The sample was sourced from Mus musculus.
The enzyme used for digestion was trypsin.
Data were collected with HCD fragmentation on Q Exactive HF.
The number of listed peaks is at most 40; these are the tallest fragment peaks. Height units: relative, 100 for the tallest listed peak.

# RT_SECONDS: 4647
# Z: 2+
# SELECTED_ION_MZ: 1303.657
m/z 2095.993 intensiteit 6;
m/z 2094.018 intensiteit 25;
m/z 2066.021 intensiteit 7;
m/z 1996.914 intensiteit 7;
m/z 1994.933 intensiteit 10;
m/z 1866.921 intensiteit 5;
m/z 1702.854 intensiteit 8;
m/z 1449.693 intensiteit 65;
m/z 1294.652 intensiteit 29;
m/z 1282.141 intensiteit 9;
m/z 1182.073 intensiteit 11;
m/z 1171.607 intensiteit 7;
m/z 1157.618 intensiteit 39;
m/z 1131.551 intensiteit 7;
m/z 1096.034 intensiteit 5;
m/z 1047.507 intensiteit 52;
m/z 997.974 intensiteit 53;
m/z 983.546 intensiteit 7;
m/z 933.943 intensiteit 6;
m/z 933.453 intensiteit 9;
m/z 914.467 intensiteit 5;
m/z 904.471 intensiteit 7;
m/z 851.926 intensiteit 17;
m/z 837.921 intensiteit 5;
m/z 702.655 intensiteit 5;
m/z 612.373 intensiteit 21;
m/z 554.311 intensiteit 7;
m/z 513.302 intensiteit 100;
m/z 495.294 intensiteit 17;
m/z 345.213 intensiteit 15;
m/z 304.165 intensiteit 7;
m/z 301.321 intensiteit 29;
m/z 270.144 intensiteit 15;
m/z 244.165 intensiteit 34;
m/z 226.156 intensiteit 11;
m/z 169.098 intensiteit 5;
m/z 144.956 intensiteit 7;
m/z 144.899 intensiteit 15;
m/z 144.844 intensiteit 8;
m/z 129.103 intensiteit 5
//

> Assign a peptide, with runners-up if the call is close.
  VFGLHSVSRGMYDGPVYEVPATPK (0.99)

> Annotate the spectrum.
129.103 (y(1)-18) | 169.098 (int(PA)) | 226.156 (y(2)-18) | 244.165 (y(2)) | 270.144 (int(PAT)) | 304.165 (b(3)) | 345.213 (y(3)) | 495.294 (y(5)-18) | 513.302 (y(5)) | 554.311 (b(5)) | 612.373 (y(6)) | 851.926 (b(16)^2+) | 904.471 (y(8)) | 933.453 (b(17)^2+) | 933.943 (y(17)^2+) | 983.546 (b(9)) | 997.974 (b(18)^2+) | 1047.507 (b(19)^2+) | 1096.034 (b(20)^2+) | 1131.551 (b(21)^2+) | 1157.618 (y(11)) | 1171.607 (b(11)) | 1182.073 (b(22)^2+) | 1294.652 (parent-18^2+) | 1449.693 (b(13)) | 1702.854 (b(16)) | 1866.921 (y(17)) | 1994.933 (b(18)) | 2066.021 (a(19)) | 2094.018 (b(19))

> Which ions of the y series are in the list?
y2, y3, y5, y6, y8, y11 and y17.

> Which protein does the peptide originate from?
Dihydropyrimidinase-related protein 1 (Crmp1, P97427), residues 488 to 511.

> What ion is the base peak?
You are looking at y(5) at m/z 513.302, which corresponds to the last 5 residues (PATPK), charge 1+.